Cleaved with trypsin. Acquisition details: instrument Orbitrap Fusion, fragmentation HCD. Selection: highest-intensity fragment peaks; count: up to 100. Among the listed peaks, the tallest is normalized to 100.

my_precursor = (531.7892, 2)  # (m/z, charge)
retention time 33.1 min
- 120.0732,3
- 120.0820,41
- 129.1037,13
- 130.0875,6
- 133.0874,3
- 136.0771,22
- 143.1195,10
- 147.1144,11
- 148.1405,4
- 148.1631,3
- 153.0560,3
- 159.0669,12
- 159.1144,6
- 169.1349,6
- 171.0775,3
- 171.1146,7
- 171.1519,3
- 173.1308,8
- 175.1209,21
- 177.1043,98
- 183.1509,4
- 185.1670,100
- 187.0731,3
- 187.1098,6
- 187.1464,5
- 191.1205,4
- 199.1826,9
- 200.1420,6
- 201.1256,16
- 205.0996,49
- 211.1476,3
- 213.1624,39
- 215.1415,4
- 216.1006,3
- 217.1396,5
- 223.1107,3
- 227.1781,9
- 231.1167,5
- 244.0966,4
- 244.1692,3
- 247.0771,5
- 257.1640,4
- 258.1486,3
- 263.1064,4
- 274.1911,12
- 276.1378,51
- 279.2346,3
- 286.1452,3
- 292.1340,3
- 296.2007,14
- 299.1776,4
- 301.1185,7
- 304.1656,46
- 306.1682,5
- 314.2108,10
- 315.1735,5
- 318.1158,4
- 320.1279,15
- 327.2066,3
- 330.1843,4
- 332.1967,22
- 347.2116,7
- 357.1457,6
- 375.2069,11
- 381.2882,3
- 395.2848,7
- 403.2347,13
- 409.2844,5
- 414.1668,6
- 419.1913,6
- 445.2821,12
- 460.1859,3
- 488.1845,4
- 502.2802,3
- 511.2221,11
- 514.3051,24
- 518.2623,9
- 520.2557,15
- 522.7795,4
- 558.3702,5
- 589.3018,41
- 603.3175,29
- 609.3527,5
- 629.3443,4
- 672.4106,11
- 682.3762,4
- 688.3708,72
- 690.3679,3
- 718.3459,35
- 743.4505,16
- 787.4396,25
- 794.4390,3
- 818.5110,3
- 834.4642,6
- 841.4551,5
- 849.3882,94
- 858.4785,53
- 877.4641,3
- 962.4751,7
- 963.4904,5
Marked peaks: 147.11 -> y1 +K, 332.20 -> y3 +GQ, 445.28 -> y4 +I, 558.37 -> y5 +L, 672.41 -> y6 +N, 743.45 -> y7 +A, 858.48 -> y8 +D, 205.10 -> b2 +GF, 320.13 -> b3 +D, 129.10 -> y1-H2O, 130.09 -> y1-NH3, 257.16 -> y2-H2O, 258.15 -> y2-NH3, 315.17 -> y3-NH3, 841.46 -> y8-NH3, 488.18 -> b5-NH3, 177.10 -> a2, 292.13 -> a3, 522.78 -> precursor-H2O²⁺, 299.18 -> int ANL, 301.12 -> int DAN, 120.08 -> imm(F)
Top hit: GFDANLIGQK [secure]
PTMs: none
Chemical formula: C47H75N13O15
Cleavages seen: 7 of 9
Precursor neutral mass: 1061.564 Da
Stretches of unproven order: G1-F2, G8-Q9
Probable co-eluting peptide: VIMDALDER [z=2] - 175.12 -> y1, 213.16 -> b2, 304.17 -> y2, 419.19 -> y3, 603.32 -> y5, 718.35 -> y6, 849.39 -> y7, 962.48 -> y8